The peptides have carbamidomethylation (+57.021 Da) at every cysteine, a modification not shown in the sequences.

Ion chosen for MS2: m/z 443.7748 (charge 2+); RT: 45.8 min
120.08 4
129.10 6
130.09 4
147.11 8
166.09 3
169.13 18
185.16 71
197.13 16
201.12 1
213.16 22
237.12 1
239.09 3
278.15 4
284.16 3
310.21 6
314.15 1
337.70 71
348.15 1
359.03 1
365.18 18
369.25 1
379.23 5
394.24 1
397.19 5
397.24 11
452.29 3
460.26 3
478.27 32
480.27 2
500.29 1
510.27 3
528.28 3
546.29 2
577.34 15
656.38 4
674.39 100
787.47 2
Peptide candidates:
* VLPVLSMK	99%
Molecular formula: C41H75N9O10S
Monoisotopic mass: 885.5358 Da
Mass error: -0.8 ppm
Organism: Homo sapiens
Residues the ladder does not order: none
Peak labels: y1-H2O (129.10); y1-NH3 (130.09); y1 (147.11); internal PV-CO (169.13); a2 (185.16); internal PV (197.13); internal LS (201.12); b2 (213.16); y2 (278.15); b3 (310.21); y6^2 (337.70); y3 (365.18); y7^2 (394.24); internal PVLS (397.24); y4-H2O (460.26); y4 (478.27); internal PVLSM (528.28); y5 (577.34); y6-H2O (656.38); y6 (674.39); y7 (787.47)

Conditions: The sample was prepared from Homo sapiens. MS/MS fragmentation: HCD.